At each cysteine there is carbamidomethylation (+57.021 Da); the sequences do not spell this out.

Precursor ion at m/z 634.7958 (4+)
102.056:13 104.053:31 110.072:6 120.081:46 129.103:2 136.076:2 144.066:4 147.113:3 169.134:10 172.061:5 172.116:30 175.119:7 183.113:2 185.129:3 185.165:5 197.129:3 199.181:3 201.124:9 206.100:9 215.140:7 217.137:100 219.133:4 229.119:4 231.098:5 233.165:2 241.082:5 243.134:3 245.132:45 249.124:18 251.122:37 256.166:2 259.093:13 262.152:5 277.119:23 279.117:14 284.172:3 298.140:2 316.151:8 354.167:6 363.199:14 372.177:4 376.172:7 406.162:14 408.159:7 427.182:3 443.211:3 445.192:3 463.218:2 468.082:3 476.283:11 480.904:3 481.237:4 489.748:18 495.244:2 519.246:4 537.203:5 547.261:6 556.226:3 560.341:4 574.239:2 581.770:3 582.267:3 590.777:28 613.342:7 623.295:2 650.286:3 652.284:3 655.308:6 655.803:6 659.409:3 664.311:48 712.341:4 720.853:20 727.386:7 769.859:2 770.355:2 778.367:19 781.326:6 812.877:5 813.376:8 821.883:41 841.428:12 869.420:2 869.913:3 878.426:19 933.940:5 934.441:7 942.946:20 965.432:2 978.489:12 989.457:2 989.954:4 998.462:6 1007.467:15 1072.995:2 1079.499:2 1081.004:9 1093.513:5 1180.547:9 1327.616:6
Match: MLMFEELSDIFSDHNNHLTSR
Estimated probability: 99%
Molecular formula: C109H166N30O36S2 | Calculated monoisotopic mass: 2535.1522 Da | Precursor mass error: +0.7 ppm | Backbone bonds with an ion: 19 of 20 | Species: Homo sapiens
Ions assigned: 175.119 [y1], 262.152 [y2], 363.199 [y3], 476.283 [y4], 613.342 [y5], 727.386 [y6], 243.134 [y6+++], 841.428 [y7], 978.489 [y8], 489.748 [y8++], 1093.513 [y9], 547.261 [y9++], 1180.547 [y10], 590.777 [y10++], 1327.616 [y11], 664.311 [y11++], 443.211 [y11+++], 720.853 [y12++], 480.904 [y12+++], 778.367 [y13++], 519.246 [y13+++], 821.883 [y14++], 878.426 [y15++], 942.946 [y16++], 1007.467 [y17++], 1081.004 [y18++], 245.132 [b2], 376.172 [b3], 652.284 [b5], 781.326 [b6], 481.237 [y8-NH3++], 581.770 [y10-H2O++], 582.267 [y10-NH3++], 655.308 [y11-H2O++], 655.803 [y11-NH3++], 712.341 [y12-NH3++], 769.859 [y13-NH3++], 812.877 [y14-H2O++], 813.376 [y14-NH3++], 869.420 [y15-H2O++], 869.913 [y15-NH3++], 933.940 [y16-H2O++], 934.441 [y16-NH3++], 998.462 [y17-H2O++], 217.137 [a2], 183.113 [int LS-H2O], 197.129 [int LT-H2O], 201.124 [int LS], 215.140 [int LT], 229.119 [int DI], 231.098 [int EE-CO], 241.082 [int EE-H2O], 249.124 [int FE-CO], 251.122 [int MF-CO], 259.093 [int EE], 277.119 [int FE], 279.117 [int MF], 298.140 [int LSD-H2O], 316.151 [int LSD], 354.167 [int EEL-H2O], 372.177 [int EEL], 406.162 [int FEE], 408.159 [int MFE], 445.192 [int ELSD], 463.218 [int SDIF], 537.203 [int MFEE], 102.056 [immonium E], 104.053 [immonium M], 110.072 [immonium H], 120.081 [immonium F], 770.355 [y13-NH3++ iso1]

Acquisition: Sample species: Homo sapiens. Sample conditions: material: kidney tissue; method: LC-MS/MS, Q Exactive HF. Enzymatic digestion was performed using trypsin. Fragmentation was done with HCD.